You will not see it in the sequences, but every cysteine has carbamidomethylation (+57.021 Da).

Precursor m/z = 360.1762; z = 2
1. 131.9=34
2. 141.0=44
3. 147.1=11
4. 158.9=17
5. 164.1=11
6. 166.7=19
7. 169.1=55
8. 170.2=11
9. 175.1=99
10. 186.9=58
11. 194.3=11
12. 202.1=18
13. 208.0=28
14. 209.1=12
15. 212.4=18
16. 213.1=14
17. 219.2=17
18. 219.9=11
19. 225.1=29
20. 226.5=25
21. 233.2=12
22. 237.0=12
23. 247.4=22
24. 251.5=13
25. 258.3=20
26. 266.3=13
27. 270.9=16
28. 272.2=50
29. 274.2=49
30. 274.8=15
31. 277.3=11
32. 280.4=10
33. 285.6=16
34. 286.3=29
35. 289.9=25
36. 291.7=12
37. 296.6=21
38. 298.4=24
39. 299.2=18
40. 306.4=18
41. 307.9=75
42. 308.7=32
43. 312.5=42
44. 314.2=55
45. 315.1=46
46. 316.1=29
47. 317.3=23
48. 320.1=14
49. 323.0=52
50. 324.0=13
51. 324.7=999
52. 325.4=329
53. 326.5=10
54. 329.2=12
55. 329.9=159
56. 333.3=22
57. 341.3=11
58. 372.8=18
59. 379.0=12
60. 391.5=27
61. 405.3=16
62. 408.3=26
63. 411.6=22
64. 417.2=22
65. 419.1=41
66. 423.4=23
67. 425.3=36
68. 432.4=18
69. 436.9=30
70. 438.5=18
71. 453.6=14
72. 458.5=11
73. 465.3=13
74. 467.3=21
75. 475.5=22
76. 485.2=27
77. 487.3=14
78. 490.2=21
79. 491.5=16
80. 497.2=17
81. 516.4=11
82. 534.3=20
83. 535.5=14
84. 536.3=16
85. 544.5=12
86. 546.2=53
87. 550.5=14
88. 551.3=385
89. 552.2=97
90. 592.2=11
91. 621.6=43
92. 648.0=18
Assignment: APM(ox)AASR [almost certain]
Modified residues: oxidation on M3; Error: -7.4 ppm; Share of listed intensity explained: 41%; Cleavages seen: 4 of 6
Interpreted peaks: 324.7: y6²⁺ | 551.3: y5 | 175.1: y1 | 552.2: y5 isotope | 169.1: b2 | 333.3: y3

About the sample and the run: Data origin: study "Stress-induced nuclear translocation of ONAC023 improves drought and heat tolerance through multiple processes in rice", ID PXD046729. Sample source (organism): Oryza sativa. Conditions of this sample: strain: Zhonghua 11 (japonica); material: seedlings; extract: anti-FLAG immunoprecipitation, in-gel trypsin digest. Instrument: LTQ Orbitrap Velos. Fragments were measured at unit resolution, so match them within 0.5 m/z.